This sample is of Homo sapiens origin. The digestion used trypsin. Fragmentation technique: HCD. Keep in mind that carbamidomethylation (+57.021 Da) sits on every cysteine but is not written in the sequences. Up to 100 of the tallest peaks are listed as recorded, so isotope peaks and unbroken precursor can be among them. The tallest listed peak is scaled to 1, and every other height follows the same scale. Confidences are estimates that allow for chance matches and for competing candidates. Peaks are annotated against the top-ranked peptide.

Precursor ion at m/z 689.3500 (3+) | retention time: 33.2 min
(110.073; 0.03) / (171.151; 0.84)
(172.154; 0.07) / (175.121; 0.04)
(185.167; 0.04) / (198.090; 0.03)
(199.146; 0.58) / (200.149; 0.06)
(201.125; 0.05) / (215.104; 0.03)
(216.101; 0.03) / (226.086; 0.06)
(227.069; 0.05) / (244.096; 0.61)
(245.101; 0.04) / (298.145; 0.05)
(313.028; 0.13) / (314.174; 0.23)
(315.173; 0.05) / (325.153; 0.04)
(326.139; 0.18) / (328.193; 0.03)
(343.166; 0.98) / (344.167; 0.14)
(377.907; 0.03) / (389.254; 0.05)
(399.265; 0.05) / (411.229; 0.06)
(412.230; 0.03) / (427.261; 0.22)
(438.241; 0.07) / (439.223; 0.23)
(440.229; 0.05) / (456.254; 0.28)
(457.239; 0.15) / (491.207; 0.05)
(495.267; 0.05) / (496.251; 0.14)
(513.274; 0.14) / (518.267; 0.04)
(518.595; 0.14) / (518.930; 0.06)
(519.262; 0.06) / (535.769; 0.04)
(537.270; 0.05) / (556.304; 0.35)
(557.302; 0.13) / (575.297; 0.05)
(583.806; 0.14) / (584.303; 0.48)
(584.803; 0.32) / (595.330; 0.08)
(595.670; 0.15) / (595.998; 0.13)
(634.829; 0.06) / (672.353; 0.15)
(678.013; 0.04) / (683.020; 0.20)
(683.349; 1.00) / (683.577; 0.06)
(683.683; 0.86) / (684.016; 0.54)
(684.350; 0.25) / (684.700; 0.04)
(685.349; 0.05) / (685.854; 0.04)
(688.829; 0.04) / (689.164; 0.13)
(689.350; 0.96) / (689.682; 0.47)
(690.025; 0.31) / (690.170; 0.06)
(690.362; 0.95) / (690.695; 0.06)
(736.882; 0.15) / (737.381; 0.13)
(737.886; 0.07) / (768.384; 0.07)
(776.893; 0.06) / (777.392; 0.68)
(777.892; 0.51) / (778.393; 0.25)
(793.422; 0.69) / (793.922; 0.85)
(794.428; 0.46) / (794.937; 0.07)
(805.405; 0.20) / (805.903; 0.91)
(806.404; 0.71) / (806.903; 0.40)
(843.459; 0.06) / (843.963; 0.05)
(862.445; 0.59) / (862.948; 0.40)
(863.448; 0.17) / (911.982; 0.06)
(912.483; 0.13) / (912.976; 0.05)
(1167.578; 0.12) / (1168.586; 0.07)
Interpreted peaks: y1 +R = 175.12, y3 +TI = 389.25, y10++ = 535.77, y11++ +P = 584.30, y12++ +T = 634.83, y15++ +PST = 777.39, y16++ +G = 805.90, y17++ +L = 862.45, y18++ +V = 911.98, b2 +QD = 244.10, b3 +V = 343.17, b4 +L = 456.25, b5 +G = 513.27, y11-H2O++ = 575.30, y15-H2O++ = 768.38, b2-H2O = 226.09, b2-NH3 = 227.07, b3-H2O = 325.15, b3-NH3 = 326.14, b4-H2O = 438.24, b4-NH3 = 439.22, b5-H2O = 495.27, b5-NH3 = 496.25, a2 = 216.10, a3 = 315.17, precursor-H2O+++ = 683.35, precursor+++ = 689.35, internal DV = 215.10, internal DVL = 328.19, Imm-H = 110.07, b2 isotope = 245.10, b3 isotope = 344.17, b4-NH3 isotope = 440.23, y11++ isotope = 584.80, precursor-H2O+++ isotope = 683.68, precursor-H2O+++ 2nd isotope = 684.02, precursor-H2O+++ 3rd isotope = 684.35, precursor+++ isotope = 689.68, y15++ isotope = 777.89, y15++ 2nd isotope = 778.39, y16++ isotope = 806.40, y16++ 2nd isotope = 806.90, y17++ isotope = 862.95, y17++ 2nd isotope = 863.45, y18++ isotope = 912.48, y18++ 2nd isotope = 912.98
Candidate: QDVLGPSTTPPAHSSSN(+0.98)TIR
Match probability: 0.90
Could also be: none in contention
Formula: C86H140N26O33 | Calculated monoisotopic mass: 2065.0076 Da | Bonds covered: 9 of 19 | From protein: Spindle assembly abnormal protein 6 homolog (SASS6, Q6UVJ0) | Organism: Homo sapiens | Residues the ladder does not order: Q1-D2, P6-T8, P11-N17, T18-I19